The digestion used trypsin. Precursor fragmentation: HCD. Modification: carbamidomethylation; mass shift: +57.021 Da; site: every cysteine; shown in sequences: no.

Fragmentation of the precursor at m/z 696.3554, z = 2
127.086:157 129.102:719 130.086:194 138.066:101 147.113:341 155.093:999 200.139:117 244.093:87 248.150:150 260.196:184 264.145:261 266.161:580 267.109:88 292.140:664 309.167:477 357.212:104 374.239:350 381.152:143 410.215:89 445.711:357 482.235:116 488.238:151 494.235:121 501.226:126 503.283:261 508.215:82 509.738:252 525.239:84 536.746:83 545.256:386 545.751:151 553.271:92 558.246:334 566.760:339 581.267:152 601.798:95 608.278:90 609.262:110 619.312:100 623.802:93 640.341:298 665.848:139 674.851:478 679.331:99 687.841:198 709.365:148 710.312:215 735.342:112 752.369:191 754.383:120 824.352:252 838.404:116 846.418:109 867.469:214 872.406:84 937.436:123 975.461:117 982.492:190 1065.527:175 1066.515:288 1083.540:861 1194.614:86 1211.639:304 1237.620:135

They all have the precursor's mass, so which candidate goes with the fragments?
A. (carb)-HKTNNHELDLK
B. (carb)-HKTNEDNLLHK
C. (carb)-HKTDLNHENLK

Final answer: C, (carb)-HKTDLNHENLK. b and y ions matched to peaks: 8 for A, 6 for B and 16 for C.

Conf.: 99%
Fragment annotation:
147.113	y1
260.196	y2
374.239	y3
503.283	y4
640.341	y5
754.383	y6
867.469	y7
982.492	y8
1083.540	y9
1211.639	y10
309.167	b2
410.215	b3
525.239	b4
752.369	b6
509.738	b8++
566.760	b9++
129.102	y1-H2O
130.086	y1-NH3
357.212	y3-NH3
1065.527	y9-H2O
1066.515	y9-NH3
1194.614	y10-NH3
292.140	b2-NH3
508.215	b4-NH3
735.342	b6-NH3
872.406	b7-NH3
501.226	b8-NH3++
558.246	b9-NH3++
687.841	parent-NH3++
244.093	int(EN)
267.109	int(HE)
381.152	int(NHE)
494.235	int(LNHE)